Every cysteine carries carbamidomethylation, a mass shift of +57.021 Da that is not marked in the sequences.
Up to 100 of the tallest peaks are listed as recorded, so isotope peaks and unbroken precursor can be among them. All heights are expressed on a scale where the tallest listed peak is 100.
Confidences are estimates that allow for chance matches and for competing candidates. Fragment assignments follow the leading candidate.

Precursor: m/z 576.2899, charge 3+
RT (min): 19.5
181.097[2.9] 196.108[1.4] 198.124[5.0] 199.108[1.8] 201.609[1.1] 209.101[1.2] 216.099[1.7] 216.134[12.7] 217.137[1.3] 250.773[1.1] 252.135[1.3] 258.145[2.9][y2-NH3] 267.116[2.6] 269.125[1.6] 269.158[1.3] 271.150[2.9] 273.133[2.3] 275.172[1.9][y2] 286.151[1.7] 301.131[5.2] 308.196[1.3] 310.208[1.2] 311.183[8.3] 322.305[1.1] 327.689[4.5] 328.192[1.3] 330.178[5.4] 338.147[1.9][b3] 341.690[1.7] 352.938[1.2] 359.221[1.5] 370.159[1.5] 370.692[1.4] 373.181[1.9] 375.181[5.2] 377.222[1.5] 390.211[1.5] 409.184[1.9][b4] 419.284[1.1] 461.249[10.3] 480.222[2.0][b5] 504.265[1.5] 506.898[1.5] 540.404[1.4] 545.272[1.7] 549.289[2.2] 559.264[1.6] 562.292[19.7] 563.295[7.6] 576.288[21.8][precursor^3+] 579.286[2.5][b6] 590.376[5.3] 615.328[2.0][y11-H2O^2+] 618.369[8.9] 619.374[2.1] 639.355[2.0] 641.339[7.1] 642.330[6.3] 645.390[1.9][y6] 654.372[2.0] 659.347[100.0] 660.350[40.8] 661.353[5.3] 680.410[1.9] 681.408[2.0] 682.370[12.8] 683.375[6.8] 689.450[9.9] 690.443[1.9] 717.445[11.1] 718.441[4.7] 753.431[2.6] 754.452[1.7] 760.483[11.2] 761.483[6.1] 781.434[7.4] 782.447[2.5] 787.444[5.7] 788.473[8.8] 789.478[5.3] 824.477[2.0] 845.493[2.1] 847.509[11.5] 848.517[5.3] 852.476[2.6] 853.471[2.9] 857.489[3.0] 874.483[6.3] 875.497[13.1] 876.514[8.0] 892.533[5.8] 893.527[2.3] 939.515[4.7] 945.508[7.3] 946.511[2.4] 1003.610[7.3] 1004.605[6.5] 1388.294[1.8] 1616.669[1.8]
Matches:
#1 EAHAAVTQNCATVVQK, 90%
Formula: C71H119N23O25S | Precursor mass error: +0.6 ppm | Intensity explained: 7% | Bonds covered: 6 of 15 | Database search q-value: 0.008 | Source protein: Uncharacterized protein (LMXM_22_0180, E9AVK2) | Residues: 204-219 | Organism: Leishmania mexicana | Order not fixed by the main ion series: E1-H3, T7-C10, A11-V14, Q15-K16
Probable co-eluting peptide: AM[Oxidation]RPPLVASKPTASQR, charge 3, m/z 575.99; its peaks: b3 375.181, y3 390.211, y4 461.249, y5 562.292, y6 659.347, b6 682.370, y7 787.444, b8 852.476, b9 939.515, y9 945.508

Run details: Species: Leishmania mexicana MHOM/GT/2001/U1103. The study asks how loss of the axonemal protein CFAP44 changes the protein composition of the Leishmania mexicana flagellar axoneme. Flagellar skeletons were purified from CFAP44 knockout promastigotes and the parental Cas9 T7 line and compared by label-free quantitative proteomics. Recorded for this sample: strain: MHOM/GT/2001/U1103 Cas9 T7; material: flagellar skeletons (axonemes) of promastigotes; genotype: parental (Cas9 T7); extract: detergent- and salt-insoluble flagellar skeleton fraction. Digestion enzyme: trypsin. Instrument: Q Exactive; fragmentation: HCD.